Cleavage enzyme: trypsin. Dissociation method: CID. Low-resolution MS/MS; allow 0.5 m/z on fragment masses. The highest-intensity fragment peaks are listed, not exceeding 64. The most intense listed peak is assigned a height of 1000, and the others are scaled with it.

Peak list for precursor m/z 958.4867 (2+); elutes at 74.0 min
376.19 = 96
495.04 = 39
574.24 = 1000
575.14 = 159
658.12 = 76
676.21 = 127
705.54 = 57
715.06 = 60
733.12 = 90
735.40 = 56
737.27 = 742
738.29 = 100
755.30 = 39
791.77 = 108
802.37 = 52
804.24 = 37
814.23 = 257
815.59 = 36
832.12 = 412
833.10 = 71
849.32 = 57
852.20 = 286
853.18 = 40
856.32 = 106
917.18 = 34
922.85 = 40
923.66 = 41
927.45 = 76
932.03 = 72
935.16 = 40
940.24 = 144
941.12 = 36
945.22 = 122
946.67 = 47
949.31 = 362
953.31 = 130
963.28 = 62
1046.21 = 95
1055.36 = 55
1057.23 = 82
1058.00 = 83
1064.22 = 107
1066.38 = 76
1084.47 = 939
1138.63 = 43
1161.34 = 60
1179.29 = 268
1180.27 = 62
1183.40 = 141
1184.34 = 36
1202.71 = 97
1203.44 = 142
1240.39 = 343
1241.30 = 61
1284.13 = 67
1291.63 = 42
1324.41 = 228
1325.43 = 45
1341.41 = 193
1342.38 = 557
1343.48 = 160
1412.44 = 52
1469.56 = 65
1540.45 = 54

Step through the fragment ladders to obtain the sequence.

The precursor, m/z 958.4867 with charge state 2+, has neutral mass 1914.959 Da.

Reading from the C-terminal end, the y series starts at water plus a proton (19.018):
y1 376.19: +357.17 = K(+229.16)
y3 574.24: +198.05 = possibly P + T, or V + V (order not shown)
y4 737.27: +163.03 = Y
y5 852.20: +114.93 = D
y6 953.31: +101.11 = T
y7 1084.47: +131.16 = M
y8 1183.40: +98.93 = V
y9 1240.39: +56.99 = G
y10 1341.41: +101.02 = T
y11 1412.44: +71.03 = A
y12 1469.56: +57.12 = G
How far from the last y ion to MH+? 446.41 = residues not identified by this step

b ions in order from the N-terminus, measured from a proton (1.007):
b 676.21: +675.20 = residues not identified by this step
b 733.12: +56.91 = G
b 832.12: +99.00 = V
b 963.28: +131.16 = M
b 1064.22: +100.94 = T
b 1179.29: +115.07 = D
b 1342.38: +163.09 = Y
b 1540.45: +198.07 = possibly P + T, or V + V (order not shown)
The whole peptide (MH+ - H2O) lies 357.51 above the last b ion, matching K(+229.16)

These steps get as far as [gap 446.41]GATGVMTDY[gap 198.07]K[TMT6plex], leaving the gaps open.

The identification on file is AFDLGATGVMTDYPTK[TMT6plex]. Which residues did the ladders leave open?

Gap 446.41 -> AFDL (446.217)
Gap 198.07 -> PT (198.100)
Calculated mass 1914.960 Da; observed 1914.959 Da.

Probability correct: 0.99
Fragment assignments: 574.24 (y3) | 1084.47 (y7) | 737.27 (y4) | 1342.38 (b13) | 832.12 (b9) | 949.31 (prec-H2O(2+)) | 1240.39 (y9) | 852.20 (y5) | 1179.29 (b12) | 814.23 (b9-H2O) | 1324.41 (b13-H2O or y10-NH3) | 1341.41 (y10) | 1343.48 (b13 isotope) | 1183.40 (y8) | 953.31 (y6) | 676.21 (b7) | 945.22 (b10-H2O) | 791.77 (y13(2+)) | 1064.22 (b11) | 738.29 (y4 isotope) | 376.19 (y1) | 1046.21 (b11-H2O) | 733.12 (b8) | 658.12 (b7-H2O) | 1066.38 (y7-H2O) | 833.10 (b9 isotope) | 1469.56 (y12) | 963.28 (b10) | 1180.27 (b12 isotope) | 1241.30 (y9 isotope) | 1161.34 (b12-H2O) | 715.06 (b8-H2O) | 849.32 (y14(2+)) | 735.40 (y12(2+)) | 1540.45 (b15) | 1412.44 (y11) | 853.18 (y5 isotope) | 922.85 (y15(2+)) | 804.24 (a9) | 1184.34 (y8 isotope)